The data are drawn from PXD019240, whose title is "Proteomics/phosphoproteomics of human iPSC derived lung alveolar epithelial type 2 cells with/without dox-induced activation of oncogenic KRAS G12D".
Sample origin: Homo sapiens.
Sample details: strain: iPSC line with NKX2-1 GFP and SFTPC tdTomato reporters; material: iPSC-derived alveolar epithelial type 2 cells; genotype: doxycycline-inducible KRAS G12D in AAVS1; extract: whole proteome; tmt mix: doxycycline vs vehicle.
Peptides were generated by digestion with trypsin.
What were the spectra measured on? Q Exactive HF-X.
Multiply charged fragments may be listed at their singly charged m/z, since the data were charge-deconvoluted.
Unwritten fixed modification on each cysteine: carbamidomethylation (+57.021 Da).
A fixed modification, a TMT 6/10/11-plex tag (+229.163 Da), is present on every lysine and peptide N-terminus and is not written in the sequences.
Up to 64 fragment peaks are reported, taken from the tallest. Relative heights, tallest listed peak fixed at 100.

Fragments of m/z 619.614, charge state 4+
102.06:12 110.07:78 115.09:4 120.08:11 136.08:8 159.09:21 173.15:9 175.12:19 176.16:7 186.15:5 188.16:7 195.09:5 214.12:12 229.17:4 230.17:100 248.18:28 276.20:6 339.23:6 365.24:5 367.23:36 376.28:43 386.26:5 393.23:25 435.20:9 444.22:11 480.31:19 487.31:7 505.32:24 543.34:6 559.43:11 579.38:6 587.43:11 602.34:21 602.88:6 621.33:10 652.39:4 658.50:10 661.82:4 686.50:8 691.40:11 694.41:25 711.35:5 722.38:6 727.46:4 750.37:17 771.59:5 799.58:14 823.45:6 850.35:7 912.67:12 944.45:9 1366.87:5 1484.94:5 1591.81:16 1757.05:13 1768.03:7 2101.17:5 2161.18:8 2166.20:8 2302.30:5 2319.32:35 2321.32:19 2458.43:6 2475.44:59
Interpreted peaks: 102.06 [immonium E], 159.09 [immonium W], 230.17 [cleaved tag], 376.28 [y1], 487.31 [y2-H2O], 505.32 [y2], 559.43 [a1], 587.43 [b1], 658.50 [a2], 686.50 [b2], 691.40 [y3], 771.59 [a3], 799.58 [b3], 912.67 [b4], 1366.87 [b7-NH3], 1768.03 [b11-NH3], 2475.44 [p]
Interpretation: KVIIWREENGTWEK, probability 99%
Formula: C106[13C]12H186N25[15N]3O29
Calculated monoisotopic mass: 2474.4254 Da
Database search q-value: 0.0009
Protein: Protein SEC13 homolog (SEC13, P55735)
Location: 82-95
Species: Homo sapiens
Measured neutral mass: 2474.427 Da
Residues whose order the peaks leave open: W5-T11